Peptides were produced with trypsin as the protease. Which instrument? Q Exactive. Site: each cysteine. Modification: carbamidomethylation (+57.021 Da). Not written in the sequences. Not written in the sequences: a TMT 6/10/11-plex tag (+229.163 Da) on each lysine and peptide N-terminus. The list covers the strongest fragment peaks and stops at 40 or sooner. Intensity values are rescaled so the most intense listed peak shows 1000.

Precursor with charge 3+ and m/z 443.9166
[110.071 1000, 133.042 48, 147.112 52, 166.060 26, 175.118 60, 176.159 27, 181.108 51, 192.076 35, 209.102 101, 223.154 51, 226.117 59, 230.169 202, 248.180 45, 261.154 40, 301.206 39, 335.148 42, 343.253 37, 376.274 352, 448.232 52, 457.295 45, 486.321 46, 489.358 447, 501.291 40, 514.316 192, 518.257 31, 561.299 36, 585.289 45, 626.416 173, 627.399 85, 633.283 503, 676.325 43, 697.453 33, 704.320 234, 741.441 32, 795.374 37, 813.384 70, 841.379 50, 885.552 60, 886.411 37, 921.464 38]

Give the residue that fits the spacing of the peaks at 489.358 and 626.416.
The separation is 137.058, consistent with histidine (H) at residue mass 137.059.

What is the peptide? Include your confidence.
* ACGDAHLK [secure]

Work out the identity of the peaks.
110.071: imm(H)
133.042: imm(C(cam))
181.108: int. AH-CO
209.102: int. AH
230.169: tag ion
301.206: b1+
376.274: y1+
489.358: y2+
518.257: b3+
626.416: y3+
633.283: b4+
676.325: a5+
697.453: y4+
704.320: b5+
813.384: a6+
841.379: b6+

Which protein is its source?
Deoxyribose-phosphate aldolase (NEMVEDRAFT_v1g235129, A7S9A2), residues 184 to 191.

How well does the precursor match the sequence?
Calculated m/z: 443.9165; error: +0.2 ppm.

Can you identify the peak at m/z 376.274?
The annotation at m/z 376.274 is y1+, which stands for the last residue (K), charge 1+.

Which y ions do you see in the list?
y1, y2, y3 and y4.